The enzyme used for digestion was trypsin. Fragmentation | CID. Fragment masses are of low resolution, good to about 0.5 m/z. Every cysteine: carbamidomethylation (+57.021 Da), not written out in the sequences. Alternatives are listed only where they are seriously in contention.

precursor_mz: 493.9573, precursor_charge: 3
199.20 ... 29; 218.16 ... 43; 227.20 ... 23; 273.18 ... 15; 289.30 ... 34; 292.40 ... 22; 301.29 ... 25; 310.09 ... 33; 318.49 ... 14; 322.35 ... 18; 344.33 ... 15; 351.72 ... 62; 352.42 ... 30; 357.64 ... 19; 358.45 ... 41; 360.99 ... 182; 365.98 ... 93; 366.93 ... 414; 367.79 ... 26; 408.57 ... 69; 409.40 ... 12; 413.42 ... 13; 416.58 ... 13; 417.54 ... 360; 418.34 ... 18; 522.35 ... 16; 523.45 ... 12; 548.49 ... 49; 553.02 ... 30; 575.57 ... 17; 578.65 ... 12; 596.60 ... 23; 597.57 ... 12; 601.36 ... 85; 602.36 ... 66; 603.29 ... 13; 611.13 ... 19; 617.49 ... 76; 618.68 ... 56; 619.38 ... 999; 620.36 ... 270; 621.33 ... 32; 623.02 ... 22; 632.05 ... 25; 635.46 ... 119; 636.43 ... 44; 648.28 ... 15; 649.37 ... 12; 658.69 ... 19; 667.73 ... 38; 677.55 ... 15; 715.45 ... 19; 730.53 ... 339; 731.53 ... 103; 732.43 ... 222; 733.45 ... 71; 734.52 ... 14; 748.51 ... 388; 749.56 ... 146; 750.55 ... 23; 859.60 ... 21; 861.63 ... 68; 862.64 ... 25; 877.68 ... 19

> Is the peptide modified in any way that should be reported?
No, none to report.

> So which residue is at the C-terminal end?
K, that is, lysine.

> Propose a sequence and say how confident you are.
ALHLLSLIENSAAK
Confidence in the match: 0.99
Lower-ranked matches: none found

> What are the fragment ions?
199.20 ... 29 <unassigned>; 218.16 ... 43 <unassigned>; 227.20 ... 23 <unassigned>; 273.18 ... 15 <unassigned>; 289.30 ... 34 <y3>; 292.40 ... 22 <unassigned>; 301.29 ... 25 <unassigned>; 310.09 ... 33 <unassigned>; 318.49 ... 14 <unassigned>; 322.35 ... 18 <unassigned>; 344.33 ... 15 <unassigned>; 351.72 ... 62 <unassigned>; 352.42 ... 30 <unassigned>; 357.64 ... 19 <unassigned>; 358.45 ... 41 <unassigned>; 360.99 ... 182 <unassigned>; 365.98 ... 93 <b7-H2O++>; 366.93 ... 414 <y7++>; 367.79 ... 26 <unassigned>; 408.57 ... 69 <unassigned>; 409.40 ... 12 <unassigned>; 413.42 ... 13 <unassigned>; 416.58 ... 13 <unassigned>; 417.54 ... 360 <unassigned>; 418.34 ... 18 <unassigned>; 522.35 ... 16 <unassigned>; 523.45 ... 12 <unassigned>; 548.49 ... 49 <b5>; 553.02 ... 30 <b10++>; 575.57 ... 17 <unassigned>; 578.65 ... 12 <unassigned>; 596.60 ... 23 <b11++>; 597.57 ... 12 <unassigned>; 601.36 ... 85 <y6-H2O>; 602.36 ... 66 <unassigned>; 603.29 ... 13 <unassigned>; 611.13 ... 19 <unassigned>; 617.49 ... 76 <b6-H2O>; 618.68 ... 56 <unassigned>; 619.38 ... 999 <y6>; 620.36 ... 270 <y6 13C>; 621.33 ... 32 <unassigned>; 623.02 ... 22 <unassigned>; 632.05 ... 25 <b12++>; 635.46 ... 119 <b6>; 636.43 ... 44 <b6 13C>; 648.28 ... 15 <unassigned>; 649.37 ... 12 <unassigned>; 658.69 ... 19 <unassigned>; 667.73 ... 38 <unassigned>; 677.55 ... 15 <unassigned>; 715.45 ... 19 <unassigned>; 730.53 ... 339 <b7-H2O>; 731.53 ... 103 <b7-H2O 13C>; 732.43 ... 222 <y7>; 733.45 ... 71 <y7 13C>; 734.52 ... 14 <unassigned>; 748.51 ... 388 <b7>; 749.56 ... 146 <b7 13C>; 750.55 ... 23 <unassigned>; 859.60 ... 21 <unassigned>; 861.63 ... 68 <b8>; 862.64 ... 25 <b8 13C>; 877.68 ... 19 <unassigned>

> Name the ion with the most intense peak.
m/z 619.38: y6, the last 6 residues (ENSAAK), charge 1+.

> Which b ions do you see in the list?
b5, b6, b7, b8, b10, b11 and b12.

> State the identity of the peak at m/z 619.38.
The peak at m/z 619.38 comes from y6, that is, the last 6 residues (ENSAAK), charge 1+.